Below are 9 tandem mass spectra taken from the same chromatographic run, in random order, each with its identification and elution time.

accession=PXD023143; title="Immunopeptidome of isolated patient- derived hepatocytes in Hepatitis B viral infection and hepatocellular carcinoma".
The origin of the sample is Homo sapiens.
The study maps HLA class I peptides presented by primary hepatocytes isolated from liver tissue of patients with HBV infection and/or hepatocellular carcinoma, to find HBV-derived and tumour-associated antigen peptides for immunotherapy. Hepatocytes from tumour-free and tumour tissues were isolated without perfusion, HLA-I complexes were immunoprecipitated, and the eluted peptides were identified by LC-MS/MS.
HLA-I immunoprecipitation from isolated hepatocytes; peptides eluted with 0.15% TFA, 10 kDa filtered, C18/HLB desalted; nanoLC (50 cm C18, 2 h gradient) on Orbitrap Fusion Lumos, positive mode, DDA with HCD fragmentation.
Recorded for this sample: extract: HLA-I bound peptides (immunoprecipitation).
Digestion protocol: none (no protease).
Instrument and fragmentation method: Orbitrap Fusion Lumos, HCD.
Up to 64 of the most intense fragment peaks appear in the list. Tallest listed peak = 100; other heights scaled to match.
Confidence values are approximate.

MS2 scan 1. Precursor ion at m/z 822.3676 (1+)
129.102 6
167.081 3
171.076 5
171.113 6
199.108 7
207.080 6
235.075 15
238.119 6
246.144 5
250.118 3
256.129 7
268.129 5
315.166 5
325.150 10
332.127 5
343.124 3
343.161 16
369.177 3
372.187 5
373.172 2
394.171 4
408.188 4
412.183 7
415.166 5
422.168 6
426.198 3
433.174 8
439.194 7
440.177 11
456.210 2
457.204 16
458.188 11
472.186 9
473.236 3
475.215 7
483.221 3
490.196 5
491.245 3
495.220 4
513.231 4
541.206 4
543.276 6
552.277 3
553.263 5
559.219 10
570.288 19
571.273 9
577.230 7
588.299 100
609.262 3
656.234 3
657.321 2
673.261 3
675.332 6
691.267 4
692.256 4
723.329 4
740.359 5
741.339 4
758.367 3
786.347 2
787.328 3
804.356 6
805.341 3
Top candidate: M[+15.9949]SPTGSNL, confident, 99%
Marked peaks: y2 246.144 | y5 491.245 | y6 588.299 | y7 675.332 | b2 235.075 | b3 332.127 | b4 433.174 | b5 490.196 | b6 577.230 | b7 691.267 | y3-H2O 315.166 | y4-H2O 372.187 | y4-NH3 373.172 | y5-H2O 473.236 | y6-H2O 570.288 | y6-NH3 571.273 | y7-H2O 657.321 | b2-CH4SO 171.076 | b3-CH4SO 268.129 | b4-CH4SO 369.177 | b4-H2O 415.166 | b5-CH4SO 426.198 | b5-H2O 472.186 | b6-CH4SO 513.231 | b6-H2O 559.219 | b7-H2O 673.261 | a2 207.080 | precursor-CH4SO 758.367 | precursor-H2O 804.356 | precursor-NH3 805.341 | int. PT-CO 171.113 | int. PT 199.108 | int. PTG-H2O 238.119 | int. PTG 256.129 | int. SPTG 343.161 | int. PTGSN 457.204
Recorded at 35.1 min

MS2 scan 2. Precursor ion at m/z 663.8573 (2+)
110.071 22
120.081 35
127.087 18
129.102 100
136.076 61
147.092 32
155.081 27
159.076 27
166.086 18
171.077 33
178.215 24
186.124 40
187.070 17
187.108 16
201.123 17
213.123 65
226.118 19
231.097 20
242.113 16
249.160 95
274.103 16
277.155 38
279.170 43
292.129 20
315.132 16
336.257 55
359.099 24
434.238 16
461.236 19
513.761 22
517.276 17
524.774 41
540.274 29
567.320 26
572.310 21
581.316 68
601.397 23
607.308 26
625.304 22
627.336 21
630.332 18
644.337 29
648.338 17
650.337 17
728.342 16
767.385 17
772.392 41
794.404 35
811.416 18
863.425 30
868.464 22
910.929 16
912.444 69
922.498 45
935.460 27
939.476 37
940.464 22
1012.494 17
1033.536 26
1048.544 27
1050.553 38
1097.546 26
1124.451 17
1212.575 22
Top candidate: LYQKDSQGKLF, confident, 99%
Marked peaks: y1 166.086 | y2 279.170 | y7 794.404 | y8 922.498 | y9 1050.553 | y10++ 607.308 | b2 277.155 | b5 648.338 | b7 863.425 | b9 1048.544 | b9++ 524.774 | b10++ 581.316 | y9-NH3 1033.536 | b10-H2O++ 572.310 | a2 249.160 | F immonium 120.081 | Y immonium 136.076
Recorded at 45.5 min

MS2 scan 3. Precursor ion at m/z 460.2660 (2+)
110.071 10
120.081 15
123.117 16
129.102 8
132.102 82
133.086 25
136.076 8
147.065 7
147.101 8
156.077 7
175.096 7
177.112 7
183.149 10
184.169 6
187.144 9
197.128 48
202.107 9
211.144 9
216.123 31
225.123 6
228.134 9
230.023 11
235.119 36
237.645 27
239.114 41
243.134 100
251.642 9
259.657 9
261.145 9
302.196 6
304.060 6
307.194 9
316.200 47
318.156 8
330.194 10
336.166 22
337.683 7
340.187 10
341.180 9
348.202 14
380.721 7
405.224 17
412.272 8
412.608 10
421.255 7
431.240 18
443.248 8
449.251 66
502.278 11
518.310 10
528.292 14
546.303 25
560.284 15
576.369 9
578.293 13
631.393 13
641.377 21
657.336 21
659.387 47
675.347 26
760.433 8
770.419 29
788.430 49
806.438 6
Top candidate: IPHTPIEI, confident, 99%
Marked peaks: y1 132.102 | y2 261.145 | y7 806.438 | b2 211.144 | b3 348.202 | b4 449.251 | b5 546.303 | b6 659.387 | b6++ 330.194 | b7 788.430 | y2-H2O 243.134 | b4-H2O 431.240 | b4-H2O++ 216.123 | b5-H2O 528.292 | b6-H2O 641.377 | b7-H2O 770.419 | a2 183.149 | a4 421.255 | a5 518.310 | a6 631.393 | a7 760.433 | int. PH 235.119 | int. HT 239.114 | int. PHT-H2O 318.156 | int. PHT 336.166 | int. PIE 340.187 | int. PHTPIE 675.347 | H immonium 110.071
Recorded at 62.6 min

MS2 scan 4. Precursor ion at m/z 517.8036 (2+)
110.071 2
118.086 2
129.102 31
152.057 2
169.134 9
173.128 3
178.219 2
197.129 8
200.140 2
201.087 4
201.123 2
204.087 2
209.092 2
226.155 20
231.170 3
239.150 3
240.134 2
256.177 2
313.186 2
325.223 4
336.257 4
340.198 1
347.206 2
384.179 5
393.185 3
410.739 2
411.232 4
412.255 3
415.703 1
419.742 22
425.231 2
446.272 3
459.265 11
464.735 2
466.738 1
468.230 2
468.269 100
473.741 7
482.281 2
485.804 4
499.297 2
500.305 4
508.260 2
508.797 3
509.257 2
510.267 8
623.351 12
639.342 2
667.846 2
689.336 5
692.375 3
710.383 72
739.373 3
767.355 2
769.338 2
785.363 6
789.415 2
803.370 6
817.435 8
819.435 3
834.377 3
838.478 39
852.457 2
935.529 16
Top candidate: VPKSLYRTA, confident, 99%
Marked peaks: y3 347.206 | y4 510.267 | y5 623.351 | y6 710.383 | y7 838.478 | y7++ 419.742 | y8 935.529 | y8++ 468.269 | b2 197.129 | b3 325.223 | b4 412.255 | y6-H2O 692.375 | y7-H2O++ 410.739 | y7-NH3++ 411.232 | y8-H2O++ 459.265 | a2 169.134 | precursor-H2O++ 508.797 | int. SL-CO 173.128 | int. SL 201.123 | int. PK 226.155 | int. PKS 313.186
Recorded at 33.0 min

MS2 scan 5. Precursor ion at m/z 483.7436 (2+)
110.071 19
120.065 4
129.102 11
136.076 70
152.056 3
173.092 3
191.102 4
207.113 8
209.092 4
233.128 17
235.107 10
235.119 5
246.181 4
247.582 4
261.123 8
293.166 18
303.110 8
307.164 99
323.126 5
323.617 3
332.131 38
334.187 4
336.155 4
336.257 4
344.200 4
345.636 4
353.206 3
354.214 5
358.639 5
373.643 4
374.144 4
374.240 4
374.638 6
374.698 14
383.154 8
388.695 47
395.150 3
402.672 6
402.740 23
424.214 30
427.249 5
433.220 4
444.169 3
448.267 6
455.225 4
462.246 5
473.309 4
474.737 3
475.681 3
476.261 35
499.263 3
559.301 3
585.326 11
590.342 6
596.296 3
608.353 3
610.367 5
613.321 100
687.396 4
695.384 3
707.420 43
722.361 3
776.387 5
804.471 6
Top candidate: RTFAHYAT, fairly confident, 95%
Marked peaks: y1 120.065 | y2 191.102 | b4 476.261 | b5 613.321 | b5++ 307.164 | b6 776.387 | b6++ 388.695 | b7++ 424.214 | y2-H2O 173.092 | y3-H2O 336.155 | b5-NH3 596.296 | a4 448.267 | a5 585.326 | precursor-H2O++ 474.737 | int. YA-CO 207.113 | int. YA 235.107 | H immonium 110.071 | Y immonium 136.076
Probable co-eluting peptide: YPPHVQKV/2 at m/z 484.27, with y2 246.181 | b2 261.123 | y3 374.240 | y4 473.309 | y5 610.367 | y6 707.420 | b6 722.361 | y7 804.471
Recorded at 30.5 min

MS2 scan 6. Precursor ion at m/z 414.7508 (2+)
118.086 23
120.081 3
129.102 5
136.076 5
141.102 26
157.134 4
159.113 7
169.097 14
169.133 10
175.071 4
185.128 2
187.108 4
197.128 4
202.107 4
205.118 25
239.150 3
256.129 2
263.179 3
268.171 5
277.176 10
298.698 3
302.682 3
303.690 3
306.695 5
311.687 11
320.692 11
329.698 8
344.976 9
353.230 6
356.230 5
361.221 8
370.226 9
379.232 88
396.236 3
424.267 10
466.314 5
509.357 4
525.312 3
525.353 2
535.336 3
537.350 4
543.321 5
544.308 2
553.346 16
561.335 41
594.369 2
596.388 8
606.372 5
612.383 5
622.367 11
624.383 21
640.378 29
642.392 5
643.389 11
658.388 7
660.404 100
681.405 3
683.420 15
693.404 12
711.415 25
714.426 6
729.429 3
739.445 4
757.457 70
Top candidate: APVRLSSV, confident, 99%
Marked peaks: y1 118.086 | y2 205.118 | y5 561.335 | y6 660.404 | y7 757.457 | y7++ 379.232 | b2 169.097 | b4 424.267 | b5 537.350 | b6 624.383 | b7 711.415 | y2-H2O 187.108 | y5-H2O 543.321 | y5-NH3 544.308 | y6-H2O 642.392 | y7-H2O 739.445 | y7-H2O++ 370.226 | b6-H2O 606.372 | b6-H2O++ 303.690 | b7-H2O 693.404 | a2 141.102 | a5 509.357 | a6 596.388 | a7 683.420 | int. PV-CO 169.133 | int. SS 175.071 | int. PV 197.128 | int. PVR 353.230 | int. PVRL 466.314 | int. PVRLS 553.346 | int. PVRLSS 640.378
Recorded at 43.9 min

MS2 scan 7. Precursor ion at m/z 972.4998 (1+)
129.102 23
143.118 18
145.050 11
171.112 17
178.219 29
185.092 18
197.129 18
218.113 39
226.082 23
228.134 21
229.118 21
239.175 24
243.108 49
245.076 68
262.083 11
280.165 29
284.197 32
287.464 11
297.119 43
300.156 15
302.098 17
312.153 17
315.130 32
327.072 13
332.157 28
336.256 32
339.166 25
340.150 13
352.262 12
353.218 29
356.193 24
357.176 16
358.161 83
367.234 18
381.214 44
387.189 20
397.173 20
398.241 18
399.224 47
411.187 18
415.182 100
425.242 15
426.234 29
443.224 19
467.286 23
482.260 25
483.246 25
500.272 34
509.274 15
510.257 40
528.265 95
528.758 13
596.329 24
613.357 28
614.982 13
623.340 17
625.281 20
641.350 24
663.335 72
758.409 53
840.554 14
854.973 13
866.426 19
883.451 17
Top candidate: GLIDELNQA, confident, 99%
Marked peaks: y2 218.113 | y3 332.157 | b2 171.112 | b3 284.197 | b4 399.224 | b5 528.265 | b6 641.350 | b8 883.451 | b4-H2O 381.214 | b5-H2O 510.257 | b6-H2O 623.340 | b8-NH3 866.426 | a2 143.118 | a5 500.272 | a6 613.357 | int. ELN-H2O 339.166 | int. IDE-H2O 340.150 | int. LNQ 356.193 | int. ELN 357.176 | int. IDE 358.161
Recorded at 68.4 min

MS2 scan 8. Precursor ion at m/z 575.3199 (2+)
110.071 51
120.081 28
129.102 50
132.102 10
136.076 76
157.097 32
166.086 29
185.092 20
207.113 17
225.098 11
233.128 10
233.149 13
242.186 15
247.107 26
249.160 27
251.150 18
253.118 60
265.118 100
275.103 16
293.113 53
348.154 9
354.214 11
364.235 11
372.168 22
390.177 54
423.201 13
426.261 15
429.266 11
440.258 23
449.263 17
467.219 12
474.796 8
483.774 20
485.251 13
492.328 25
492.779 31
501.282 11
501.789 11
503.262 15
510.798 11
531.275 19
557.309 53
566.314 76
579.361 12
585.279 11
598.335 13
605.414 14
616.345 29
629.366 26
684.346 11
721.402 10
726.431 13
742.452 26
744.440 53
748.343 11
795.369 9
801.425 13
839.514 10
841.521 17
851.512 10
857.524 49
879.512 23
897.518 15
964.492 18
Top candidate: EYLKLLHSF, confident, 99%
Marked peaks: y1 166.086 | y2 253.118 | y3 390.177 | y4 503.262 | y5 616.345 | y6 744.440 | y7 857.524 | y7++ 429.266 | y8++ 510.798 | b2 293.113 | b7 897.518 | b7++ 449.263 | b8++ 492.779 | y3-H2O 372.168 | y4-H2O 485.251 | y5-H2O 598.335 | y6-H2O 726.431 | y7-H2O 839.514 | y8-H2O++ 501.789 | b2-H2O 275.103 | b5-H2O 629.366 | b6-H2O 742.452 | b7-H2O 879.512 | b7-H2O++ 440.258 | b8-H2O++ 483.774 | a2 265.118 | precursor-H2O++ 566.314 | int. HS 225.098 | int. LK 242.186 | int. LH 251.150 | int. LLH 364.235 | int. KLLH 492.328 | H immonium 110.071 | F immonium 120.081 | Y immonium 136.076
Recorded at 68.7 min

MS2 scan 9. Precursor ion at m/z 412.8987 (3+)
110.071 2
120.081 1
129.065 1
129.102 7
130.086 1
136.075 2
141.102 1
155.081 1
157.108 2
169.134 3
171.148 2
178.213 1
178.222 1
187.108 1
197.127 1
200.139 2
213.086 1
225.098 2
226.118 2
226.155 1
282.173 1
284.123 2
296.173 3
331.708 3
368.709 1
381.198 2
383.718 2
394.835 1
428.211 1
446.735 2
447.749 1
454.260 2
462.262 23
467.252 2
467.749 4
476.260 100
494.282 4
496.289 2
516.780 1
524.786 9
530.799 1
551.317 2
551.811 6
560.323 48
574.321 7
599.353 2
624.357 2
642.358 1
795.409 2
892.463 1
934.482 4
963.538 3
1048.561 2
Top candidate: RPLENRAGGPVA, confident, 99%
Marked peaks: b4 496.289 | b6++ 383.718 | b8++ 447.749 | b9++ 476.260 | b10 1048.561 | b10++ 524.786 | b11++ 574.321 | b9-NH3 934.482 | b9-H2O++ 467.252 | b9-NH3++ 467.749 | int. AG 129.065 | int. GP 155.081 | int. PV-CO 169.134 | int. PV 197.127
Recorded at 29.5 min